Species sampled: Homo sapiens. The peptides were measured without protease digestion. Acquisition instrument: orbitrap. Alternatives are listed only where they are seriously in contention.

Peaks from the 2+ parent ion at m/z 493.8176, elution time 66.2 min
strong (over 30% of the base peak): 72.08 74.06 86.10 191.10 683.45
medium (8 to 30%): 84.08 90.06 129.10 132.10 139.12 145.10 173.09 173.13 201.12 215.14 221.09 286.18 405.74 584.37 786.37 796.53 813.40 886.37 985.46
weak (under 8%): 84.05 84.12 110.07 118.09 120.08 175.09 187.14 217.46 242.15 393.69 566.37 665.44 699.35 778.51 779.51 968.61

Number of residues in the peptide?
Peptide length = 9 residues.

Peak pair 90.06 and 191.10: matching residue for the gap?
The distance between the peaks is 101.04, which fits the residue mass of threonine (T), 101.05.

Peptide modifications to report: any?
No, there is none to report.

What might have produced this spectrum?
KLLQTVLTA
How sure: 99%

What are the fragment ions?
72.08 [immonium V]; 74.06 [immonium T]; 84.05 [immonium Q-17]; 84.08 [immonium K-17]; 86.10 [immonium L/I]; 90.06 [y1]; 173.09 [y2-18]; 173.13 [TV-28 internal]; 187.14 [LT-28 internal]; 191.10 [y2]; 201.12 [TV internal]; 215.14 [LT internal]; 242.15 [LQ internal]; 286.18 [y3-18]; 566.37 [b5-18]; 584.37 [b5]; 665.44 [b6-18]; 683.45 [b6]; 778.51 [b7-18]; 779.51 [b7-17]; 796.53 [b7]

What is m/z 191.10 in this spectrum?
The m/z 191.10 peak is y2, meaning the last 2 residues (TA), charge 1+.

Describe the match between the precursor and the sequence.
Calculated m/z 493.8159 implies an error of +3.5 ppm.

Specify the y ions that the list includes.
y1 and y2.